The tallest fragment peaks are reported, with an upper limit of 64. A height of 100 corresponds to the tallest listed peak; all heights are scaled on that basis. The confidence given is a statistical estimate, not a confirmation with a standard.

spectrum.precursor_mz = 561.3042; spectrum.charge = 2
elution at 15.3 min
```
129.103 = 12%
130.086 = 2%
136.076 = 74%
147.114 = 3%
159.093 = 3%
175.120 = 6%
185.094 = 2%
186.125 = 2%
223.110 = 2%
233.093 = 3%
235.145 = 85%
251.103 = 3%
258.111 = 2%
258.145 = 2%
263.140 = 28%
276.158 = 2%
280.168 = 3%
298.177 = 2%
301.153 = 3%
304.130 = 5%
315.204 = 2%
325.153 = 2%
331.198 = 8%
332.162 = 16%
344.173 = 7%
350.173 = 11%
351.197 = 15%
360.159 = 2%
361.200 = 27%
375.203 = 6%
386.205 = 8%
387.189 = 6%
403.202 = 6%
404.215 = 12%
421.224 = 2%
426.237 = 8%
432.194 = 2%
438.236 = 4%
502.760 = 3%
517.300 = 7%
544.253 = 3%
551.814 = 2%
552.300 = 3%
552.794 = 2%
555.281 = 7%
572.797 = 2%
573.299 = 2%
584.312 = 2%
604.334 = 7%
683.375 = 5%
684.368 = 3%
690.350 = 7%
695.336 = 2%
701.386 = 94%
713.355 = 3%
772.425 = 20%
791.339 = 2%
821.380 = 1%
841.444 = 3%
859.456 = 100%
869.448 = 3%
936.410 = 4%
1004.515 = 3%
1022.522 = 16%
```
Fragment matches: 129.10 is y1-H2O, 130.09 is y1-NH3, 136.08 is Y immonium, 147.11 is y1, 185.09 is internal-PS, 223.11 is internal-YS-CO, 233.09 is internal-YS-H2O, 235.15 is a2, 251.10 is internal-YS, 258.11 is internal-QE, 258.15 is y2-H2O, 263.14 is b2, 276.16 is y2, 280.17 is internal-PSI-H2O, 298.18 is internal-PSI, 332.16 is b3-H2O, 350.17 is b3, 351.20 is y6 2+, 386.21 is y3-H2O, 387.19 is y3-NH3, 403.20 is b4-H2O, 404.22 is y3, 421.22 is y8-H2O 2+, 426.24 is internal-PSIQ, 502.76 is y9-H2O 2+, 517.30 is y4, 555.28 is internal-PSIQE, 604.33 is y5, 683.38 is y6-H2O, 701.39 is y6, 772.43 is y7, 841.44 is y8-H2O, 859.46 is y8, 1004.52 is y9-H2O, 1022.52 is y9
What it could be: {"VYSAPSIQEK": "good, 90%"}
Modifications: none
Formula: C50H80N12O17
Explained intensity: 83%
Bonds covered: 9 of 9
Protein: Protein translocase subunit SecD (secD, Q72B20)
Residues the ladder does not order: none
Further peaks fit a co-eluting peptide: GKDMPFDPSK [z=2] - 186.13 is b2, 301.15 is b3, 331.20 is y3, 432.19 is b4, 690.35 is y6, 791.34 is b7

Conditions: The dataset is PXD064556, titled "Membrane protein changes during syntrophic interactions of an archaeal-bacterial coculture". Species in the dataset: Nitratidesulfovibrio vulgaris str. Hildenborough and Methanococcus maripaludis S2. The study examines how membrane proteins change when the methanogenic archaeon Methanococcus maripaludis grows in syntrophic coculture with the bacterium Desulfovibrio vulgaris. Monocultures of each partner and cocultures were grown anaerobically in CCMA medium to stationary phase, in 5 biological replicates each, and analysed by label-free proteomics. Recorded for this sample: material: whole cells; medium: CCMA medium, anaerobic, 37 °C; time: stationary phase. The proteins had been digested by trypsin. Measured on Orbitrap Exploris 480 (HCD).